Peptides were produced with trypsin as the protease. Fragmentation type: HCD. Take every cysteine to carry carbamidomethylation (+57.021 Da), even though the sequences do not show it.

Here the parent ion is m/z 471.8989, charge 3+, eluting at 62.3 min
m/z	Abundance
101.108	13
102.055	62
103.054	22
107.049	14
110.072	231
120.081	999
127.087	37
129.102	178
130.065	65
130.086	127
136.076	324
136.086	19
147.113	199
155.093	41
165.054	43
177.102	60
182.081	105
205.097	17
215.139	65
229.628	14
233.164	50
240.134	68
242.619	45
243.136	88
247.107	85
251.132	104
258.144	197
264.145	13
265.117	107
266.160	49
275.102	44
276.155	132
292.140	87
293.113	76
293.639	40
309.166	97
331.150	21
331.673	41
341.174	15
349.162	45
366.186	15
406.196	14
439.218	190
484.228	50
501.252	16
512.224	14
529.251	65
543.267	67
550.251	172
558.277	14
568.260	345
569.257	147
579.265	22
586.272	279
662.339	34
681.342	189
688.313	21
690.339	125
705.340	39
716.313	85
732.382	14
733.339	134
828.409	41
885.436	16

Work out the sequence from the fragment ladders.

Precursor neutral mass is 1412.675 Da (m/z 471.8989, charge state 3+).

y-ion series, C-terminus onward, starting at 19.018 (water plus a proton):
y1 147.113: +128.095 = K
y2 276.155: +129.042 = E
y3 439.218: +163.063 = Y
y4 568.260: +129.042 = E
y5 681.342: +113.082 = L/I
y6 828.409: +147.067 = F
y7 885.436: +57.027 = G
The gap from the last y ion to the whole peptide (MH+) is 528.25, which corresponds to a gap of unknown composition

From a start of one proton (1.007), the b ions read from the N-terminal end:
b ion 309.166: +308.159 = a gap of unknown composition
b ion 366.186: +57.020 = G
b ion 529.251: +163.065 = Y
b ion 586.272: +57.021 = G
b ion 733.339: +147.067 = F

Together the steps give [308.159]GYGFLEYEK, with each open stretch written as its mass. L stands for leucine or isoleucine, which have the same mass.

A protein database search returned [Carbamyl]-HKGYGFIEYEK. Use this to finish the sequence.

308.159 Da is [Carbamyl]-HK, whose residues add up to 308.160.
The whole peptide comes to 1412.672 Da, against 1412.675 measured.

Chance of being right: 99%
Assigned peaks:
F immonium: 120.081
y4: 568.260
Y immonium: 136.076
b5: 586.272
H immonium: 110.072
y1: 147.113
y2-H2O: 258.144
y3: 439.218
y5: 681.342
y1-H2O: 129.102
y4-H2O: 550.251
b6: 733.339
y2: 276.155
y1-NH3: 130.086
int(EY-CO): 265.117
b2: 309.166
b2-NH3: 292.140
b6-NH3: 716.313
int(EY): 293.113
b4: 529.251
E immonium: 102.055
int(GF-CO): 177.102
b3-NH3: 349.162
int(EY-H2O): 275.102
y6: 828.409
b5²⁺: 293.639
a6: 705.340
int(GF): 205.097
a4: 501.252
y7: 885.436
b3: 366.186
y5²⁺: 341.174
y6-NH3²⁺: 406.196
b4-NH3: 512.224
a5: 558.277
K immonium: 101.108